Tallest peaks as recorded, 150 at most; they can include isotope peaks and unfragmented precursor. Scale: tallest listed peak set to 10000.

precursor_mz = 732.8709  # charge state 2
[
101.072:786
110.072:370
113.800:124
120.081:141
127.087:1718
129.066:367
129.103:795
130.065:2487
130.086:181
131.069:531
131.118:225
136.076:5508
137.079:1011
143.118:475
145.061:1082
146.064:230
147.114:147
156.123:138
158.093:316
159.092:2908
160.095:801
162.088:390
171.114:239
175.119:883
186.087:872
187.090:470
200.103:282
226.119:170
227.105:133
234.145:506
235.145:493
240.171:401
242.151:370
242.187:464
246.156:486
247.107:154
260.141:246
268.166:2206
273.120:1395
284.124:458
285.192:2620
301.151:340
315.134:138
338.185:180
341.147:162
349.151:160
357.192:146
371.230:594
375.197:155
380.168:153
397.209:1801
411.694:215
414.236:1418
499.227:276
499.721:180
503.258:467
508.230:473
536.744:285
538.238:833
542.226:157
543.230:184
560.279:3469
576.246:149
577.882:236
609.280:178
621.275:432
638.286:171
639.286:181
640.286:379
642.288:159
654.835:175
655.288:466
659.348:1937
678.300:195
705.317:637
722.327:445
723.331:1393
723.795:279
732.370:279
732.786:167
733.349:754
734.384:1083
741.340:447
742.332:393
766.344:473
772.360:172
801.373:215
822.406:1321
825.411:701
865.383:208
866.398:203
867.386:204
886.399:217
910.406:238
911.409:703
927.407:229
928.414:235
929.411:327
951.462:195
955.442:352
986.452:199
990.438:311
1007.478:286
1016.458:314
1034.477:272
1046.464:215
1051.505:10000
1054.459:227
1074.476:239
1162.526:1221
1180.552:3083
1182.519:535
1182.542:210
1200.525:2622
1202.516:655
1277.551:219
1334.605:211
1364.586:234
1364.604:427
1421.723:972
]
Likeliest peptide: LK(carb)EPENSNIYSK (prob. 85%)
Mods: carbamylation on K2
Elemental formula: C63H101N17O23
Monoisotopic mass: 1463.7256 Da
Bond coverage: 7 of 11
Stretches of unproven order: L1-K2, P4-E5, N6-N8
Assignments: y9 at 1051.505, immonium Y at 136.076, y10 at 1180.552, b2 at 285.192, b2-NH3 at 268.166, y3 at 397.209, b3 at 414.236, immonium Y 13C at 137.079, y1-H2O at 129.103, y7 at 825.411, y2 at 234.145, b8 at 955.442, y9-NH3 at 1034.477, y1-NH3 at 130.086, internal PEN at 341.147, y1 at 147.114

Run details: In terms of species, the sample is from Pseudomonas aeruginosa BWHPSA046. Experimental condition: strain: PAO1; material: total cell lysate; extract: streptavidin enrichment of desthiobiotin-clicked proteins. Proteins were digested with trypsin. What were the spectra measured on? Q Exactive Plus. Peaks come from MaxQuant's processed lists, in which most multiply charged fragments are given as 1+.